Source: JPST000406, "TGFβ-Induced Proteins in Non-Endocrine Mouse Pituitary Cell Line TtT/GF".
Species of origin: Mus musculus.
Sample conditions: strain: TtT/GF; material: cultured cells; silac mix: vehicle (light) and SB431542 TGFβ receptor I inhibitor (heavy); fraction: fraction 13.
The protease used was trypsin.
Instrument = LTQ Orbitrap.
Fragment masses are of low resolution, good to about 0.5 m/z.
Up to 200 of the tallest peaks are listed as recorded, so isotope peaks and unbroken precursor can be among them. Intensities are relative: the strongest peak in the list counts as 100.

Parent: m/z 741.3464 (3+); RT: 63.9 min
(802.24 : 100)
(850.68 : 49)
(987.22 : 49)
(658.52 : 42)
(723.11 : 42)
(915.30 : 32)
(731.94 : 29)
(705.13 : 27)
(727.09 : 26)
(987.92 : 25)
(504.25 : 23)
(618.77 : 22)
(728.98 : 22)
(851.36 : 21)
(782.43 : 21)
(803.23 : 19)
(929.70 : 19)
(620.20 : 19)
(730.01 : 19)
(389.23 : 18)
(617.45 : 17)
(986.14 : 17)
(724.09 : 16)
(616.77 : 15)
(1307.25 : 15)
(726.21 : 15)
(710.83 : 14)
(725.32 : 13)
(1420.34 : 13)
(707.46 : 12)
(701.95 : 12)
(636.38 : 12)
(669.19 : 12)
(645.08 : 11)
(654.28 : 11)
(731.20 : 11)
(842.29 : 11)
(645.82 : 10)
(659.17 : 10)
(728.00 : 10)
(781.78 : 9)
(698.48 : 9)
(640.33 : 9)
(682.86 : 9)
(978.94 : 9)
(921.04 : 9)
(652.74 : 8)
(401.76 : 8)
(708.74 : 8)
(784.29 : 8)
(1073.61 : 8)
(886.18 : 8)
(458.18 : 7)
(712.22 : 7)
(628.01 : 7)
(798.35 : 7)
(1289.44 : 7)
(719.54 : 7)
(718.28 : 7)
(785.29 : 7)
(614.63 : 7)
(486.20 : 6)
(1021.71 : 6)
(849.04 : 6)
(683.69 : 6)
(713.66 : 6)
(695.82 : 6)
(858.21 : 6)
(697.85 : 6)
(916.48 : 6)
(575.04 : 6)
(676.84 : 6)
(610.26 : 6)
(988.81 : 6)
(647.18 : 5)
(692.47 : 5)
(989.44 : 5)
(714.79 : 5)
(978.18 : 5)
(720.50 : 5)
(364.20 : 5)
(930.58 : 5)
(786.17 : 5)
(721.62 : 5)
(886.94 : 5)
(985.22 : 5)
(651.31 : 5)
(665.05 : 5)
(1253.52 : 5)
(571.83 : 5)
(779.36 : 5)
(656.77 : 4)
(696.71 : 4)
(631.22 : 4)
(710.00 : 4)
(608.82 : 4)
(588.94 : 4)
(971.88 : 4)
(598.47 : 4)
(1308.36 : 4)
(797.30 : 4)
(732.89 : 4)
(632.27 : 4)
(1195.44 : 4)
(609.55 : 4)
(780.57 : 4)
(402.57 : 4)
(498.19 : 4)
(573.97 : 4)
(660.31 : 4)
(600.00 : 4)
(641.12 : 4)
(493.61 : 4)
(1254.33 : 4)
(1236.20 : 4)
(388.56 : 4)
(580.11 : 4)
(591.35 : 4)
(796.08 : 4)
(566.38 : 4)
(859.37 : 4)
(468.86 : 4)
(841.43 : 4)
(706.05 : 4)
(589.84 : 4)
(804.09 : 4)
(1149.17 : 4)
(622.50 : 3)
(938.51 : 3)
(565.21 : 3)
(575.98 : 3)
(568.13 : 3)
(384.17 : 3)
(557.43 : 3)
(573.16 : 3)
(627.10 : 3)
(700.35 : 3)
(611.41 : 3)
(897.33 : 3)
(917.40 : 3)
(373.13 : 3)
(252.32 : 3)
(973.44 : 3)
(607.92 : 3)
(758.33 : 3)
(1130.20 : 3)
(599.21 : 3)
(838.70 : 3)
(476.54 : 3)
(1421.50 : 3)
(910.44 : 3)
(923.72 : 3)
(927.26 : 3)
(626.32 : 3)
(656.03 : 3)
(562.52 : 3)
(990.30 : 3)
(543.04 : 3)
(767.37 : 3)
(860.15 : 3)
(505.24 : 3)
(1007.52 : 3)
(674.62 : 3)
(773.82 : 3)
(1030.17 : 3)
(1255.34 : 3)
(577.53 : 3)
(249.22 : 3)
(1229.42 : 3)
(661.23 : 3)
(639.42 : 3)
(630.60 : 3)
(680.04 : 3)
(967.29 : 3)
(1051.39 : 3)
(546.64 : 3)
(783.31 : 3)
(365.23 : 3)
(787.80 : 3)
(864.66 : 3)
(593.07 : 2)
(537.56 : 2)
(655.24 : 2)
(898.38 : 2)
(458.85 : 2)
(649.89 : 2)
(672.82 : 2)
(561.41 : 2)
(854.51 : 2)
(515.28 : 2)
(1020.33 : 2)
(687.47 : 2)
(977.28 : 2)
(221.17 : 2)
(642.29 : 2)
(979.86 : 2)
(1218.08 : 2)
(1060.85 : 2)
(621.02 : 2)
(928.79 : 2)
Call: TFDSAHAQMC[Carbamidomethyl]SAIGQLDHAR[Label:13C(6)]
Posterior probability: 99%
Modified residues: carbamidomethylation on C10 and a heavy SILAC label on R20
Elemental formula: C85[13C]6H142N30O31S2
Calculated mass: 2221.0100 Da
Precursor error: +3.3 ppm
Explained intensity: 35%
Protein: Protein PML (Pml, Q60953)
Location: 257-276
Protein's organism: Mus musculus
Measured neutral mass: 2221.017 Da
Peak annotations: {"389.23": "y3", "401.76": "y7++", "504.25": "y4", "505.24": "y4 iso1", "617.45": "y11++ or y5", "618.77": "b11++", "620.20": "y17+++", "645.08": "b12-H2O++", "654.28": "b12++", "658.52": "y18+++", "659.17": "b6", "660.31": "b6 iso1", "682.86": "y12++", "710.83": "b13++", "782.43": "y14++", "802.24": "y7", "850.68": "y15++", "858.21": "b8", "859.37": "b8 iso1", "915.30": "y8", "916.48": "y8 iso1", "929.70": "y17++", "986.14": "b18++ or y9", "987.22": "y18++", "1307.25": "b12", "1308.36": "b12 iso1", "1420.34": "b13", "1421.50": "b13 iso1"}